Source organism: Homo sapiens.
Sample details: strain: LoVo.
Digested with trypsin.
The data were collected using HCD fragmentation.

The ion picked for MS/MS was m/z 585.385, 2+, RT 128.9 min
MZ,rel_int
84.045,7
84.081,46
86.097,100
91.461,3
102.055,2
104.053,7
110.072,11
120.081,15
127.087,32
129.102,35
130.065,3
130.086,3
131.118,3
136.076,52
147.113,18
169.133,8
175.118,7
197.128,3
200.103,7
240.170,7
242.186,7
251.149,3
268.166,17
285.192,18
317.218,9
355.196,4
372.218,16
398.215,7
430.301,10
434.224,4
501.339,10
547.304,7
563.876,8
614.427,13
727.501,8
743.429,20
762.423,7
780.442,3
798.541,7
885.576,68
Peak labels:
ion	m/z
y1 +K	147.113
y3 +GL	317.218
y4 +L	430.301
y5 +A	501.339
y6 +L	614.427
y7 +L	727.501
y8 +A	798.541
y9 +S	885.576
b2 +[+43.0058]-LK	285.192
b3 +S	372.218
y1-NH3	130.086
y2-H2O	242.186
b2-NH3	268.166
b3-NH3	355.196
a1	129.102
imm(K-NH3)	84.081
imm(L/I)	86.097
Ranked matches:
#1 [+43.0058]-LKSALLALGLK (near certain)
Modified residues: carbamylation on the N-terminus | Elemental formula: C54H100N14O14 | Monoisotopic mass: 1168.7543 Da | Matched intensity: 63% | Taxon: Homo sapiens | Observed mass: 1168.755 Da